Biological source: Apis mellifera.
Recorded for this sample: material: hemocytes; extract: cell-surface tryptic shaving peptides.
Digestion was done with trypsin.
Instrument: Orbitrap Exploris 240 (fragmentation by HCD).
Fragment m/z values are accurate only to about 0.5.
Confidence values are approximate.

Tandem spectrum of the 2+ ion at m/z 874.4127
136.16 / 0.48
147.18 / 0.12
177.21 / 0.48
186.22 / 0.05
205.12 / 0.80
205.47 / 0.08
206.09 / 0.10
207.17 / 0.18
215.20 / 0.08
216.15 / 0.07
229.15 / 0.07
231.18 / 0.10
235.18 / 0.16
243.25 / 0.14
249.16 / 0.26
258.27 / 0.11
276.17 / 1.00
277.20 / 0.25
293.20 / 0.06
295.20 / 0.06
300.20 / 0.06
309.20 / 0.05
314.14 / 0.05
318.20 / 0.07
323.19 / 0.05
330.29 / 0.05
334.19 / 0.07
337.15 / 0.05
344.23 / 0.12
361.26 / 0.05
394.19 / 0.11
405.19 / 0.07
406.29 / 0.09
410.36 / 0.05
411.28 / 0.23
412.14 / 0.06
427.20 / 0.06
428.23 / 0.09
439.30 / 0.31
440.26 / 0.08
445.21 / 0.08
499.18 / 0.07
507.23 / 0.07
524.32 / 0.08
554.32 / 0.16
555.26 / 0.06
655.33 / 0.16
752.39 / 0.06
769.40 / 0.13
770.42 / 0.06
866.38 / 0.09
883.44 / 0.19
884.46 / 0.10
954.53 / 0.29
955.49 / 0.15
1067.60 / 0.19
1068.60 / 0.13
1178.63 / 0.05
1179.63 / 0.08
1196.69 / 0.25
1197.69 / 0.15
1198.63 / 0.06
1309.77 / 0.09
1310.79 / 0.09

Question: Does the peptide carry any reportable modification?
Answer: No reportable modification.

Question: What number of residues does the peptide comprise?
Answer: Length: 15 residues.

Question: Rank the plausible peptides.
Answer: GFAYIELANNTDYEK
Est. probability: 0.99

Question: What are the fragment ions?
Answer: 136.16: Y immonium; 147.18: y1+; 177.21: a2+; 205.12: b2+; 258.27: b3-H2O+ or y2-H2O+; 276.17: y2+ or b3+; 411.28: a4+; 439.30: y3+ or b4+; 524.32: a5+; 554.32: y4+; 555.26: y4+ isotope; 655.33: y5+; 752.39: y6-NH3+; 769.40: y6+; 770.42: y6+ isotope; 866.38: y7-NH3+; 883.44: y7+; 884.46: y7+ isotope; 954.53: y8+; 955.49: y8+ isotope; 1067.60: y9+; 1068.60: y9+ isotope; 1178.63: y10-H2O+; 1179.63: y10-NH3+; 1196.69: y10+; 1197.69: y10+ isotope; 1309.77: y11+